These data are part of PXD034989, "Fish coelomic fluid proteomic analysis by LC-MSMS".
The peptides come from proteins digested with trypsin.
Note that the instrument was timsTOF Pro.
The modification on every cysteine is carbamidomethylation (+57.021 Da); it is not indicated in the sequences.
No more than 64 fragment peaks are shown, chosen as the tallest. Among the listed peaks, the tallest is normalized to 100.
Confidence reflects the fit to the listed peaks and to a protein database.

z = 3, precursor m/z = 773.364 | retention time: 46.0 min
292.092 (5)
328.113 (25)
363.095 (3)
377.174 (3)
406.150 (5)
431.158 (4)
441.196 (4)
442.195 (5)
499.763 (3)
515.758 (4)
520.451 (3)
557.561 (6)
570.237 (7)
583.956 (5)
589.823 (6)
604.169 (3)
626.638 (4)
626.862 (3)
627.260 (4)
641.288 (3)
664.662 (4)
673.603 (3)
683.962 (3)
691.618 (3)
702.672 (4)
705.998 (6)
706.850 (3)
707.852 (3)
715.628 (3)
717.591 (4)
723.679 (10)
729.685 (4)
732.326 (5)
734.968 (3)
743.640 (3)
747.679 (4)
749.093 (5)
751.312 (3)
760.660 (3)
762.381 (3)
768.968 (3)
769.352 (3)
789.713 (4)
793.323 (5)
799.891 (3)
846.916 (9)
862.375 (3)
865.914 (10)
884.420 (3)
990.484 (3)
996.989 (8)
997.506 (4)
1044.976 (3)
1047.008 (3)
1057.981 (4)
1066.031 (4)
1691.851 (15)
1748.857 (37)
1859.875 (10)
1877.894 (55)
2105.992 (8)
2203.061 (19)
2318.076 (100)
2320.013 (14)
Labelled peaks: 862.38 (y7), 762.38 (y13(2+)), 1691.85 (y15 +PA), 1748.86 (y16 +G), 1877.89 (y17 +E), 2105.99 (y19 +DI), 702.67 (y19(3+)), 2203.06 (y20 +P), 328.11 (b3 +DPD), 441.20 (b4 +I), 570.24 (b5 +E), 627.26 (b6 +G), 1057.98 (b19(2+)), 865.91 (y16-18(2+)), 1859.88 (y17-18), 1044.98 (y19-17(2+)), 515.76 (b10-18(2+)), 2318.08 (parent)
Proposed peptide: DPDIEGPARPGHTIYFSCTGK
Estimated confidence: probable
Modifications: only the fixed ones
Molecular formula: C101H152N28O33S
Theoretical neutral mass: 2317.0797 Da
Matched intensity: 61%
Bonds covered: 9 of 20
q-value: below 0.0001
Protein: Complement factor H-like isoform X1 (LOC113064969, A0A6P6M5B8)
Residues: 1134-1154
Residues whose order the peaks leave open: P7-A8, R9-I14, Y15-T19, G20-K21